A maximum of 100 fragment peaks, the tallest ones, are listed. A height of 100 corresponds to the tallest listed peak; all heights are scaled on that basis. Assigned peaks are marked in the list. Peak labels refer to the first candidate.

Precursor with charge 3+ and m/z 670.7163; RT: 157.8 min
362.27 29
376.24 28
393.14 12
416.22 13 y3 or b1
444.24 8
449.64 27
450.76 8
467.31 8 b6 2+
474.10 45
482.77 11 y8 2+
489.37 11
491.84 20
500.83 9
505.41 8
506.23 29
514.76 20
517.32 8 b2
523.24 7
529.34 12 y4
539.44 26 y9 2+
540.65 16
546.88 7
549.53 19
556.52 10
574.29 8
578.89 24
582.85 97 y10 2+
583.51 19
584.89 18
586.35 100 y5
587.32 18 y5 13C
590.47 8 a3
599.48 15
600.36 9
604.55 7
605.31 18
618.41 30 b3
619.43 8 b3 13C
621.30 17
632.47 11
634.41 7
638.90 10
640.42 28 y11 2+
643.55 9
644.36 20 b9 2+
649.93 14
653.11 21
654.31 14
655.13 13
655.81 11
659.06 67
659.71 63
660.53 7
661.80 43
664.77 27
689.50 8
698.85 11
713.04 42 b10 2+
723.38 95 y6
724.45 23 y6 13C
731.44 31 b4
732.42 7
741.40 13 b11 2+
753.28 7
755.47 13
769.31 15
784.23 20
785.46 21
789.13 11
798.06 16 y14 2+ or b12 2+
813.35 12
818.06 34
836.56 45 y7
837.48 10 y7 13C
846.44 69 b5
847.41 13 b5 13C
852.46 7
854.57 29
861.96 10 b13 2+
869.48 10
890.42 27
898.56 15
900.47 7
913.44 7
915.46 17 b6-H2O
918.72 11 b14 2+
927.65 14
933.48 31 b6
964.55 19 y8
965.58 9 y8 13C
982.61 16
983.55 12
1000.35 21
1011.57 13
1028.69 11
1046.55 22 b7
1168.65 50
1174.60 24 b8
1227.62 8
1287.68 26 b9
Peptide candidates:
1. (+229.16)-WTTLN(+0.98)SLQLHGLQLR: 99%
Mods: a TMT 6/10/11-plex tag on the N-terminus and deamidation on N5; Mass error: +0.5 ppm; Bond coverage: 12 of 14; From protein: RNA cytosine C(5)-methyltransferase NSUN2 (NSUN2, Q08J23); Protein positions: 287-301; Order taken from the database: W1-T2, L12-Q13

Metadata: The sample was sourced from Homo sapiens. Experimental condition: run type: fraction series; strain: Jurkat; material: cells; health: T-cell acute lymphoblastic leukemia cell line; time: 4 hours; tmt channels: vehicle (DMSO) x3, ALV1 1 µM, ALV2 1 µM; fraction: 1. Digest: trypsin. Fragment spectra were generated by CID and measured on Orbitrap Fusion Lumos. The fragment scans are low resolution (about ±0.5 m/z).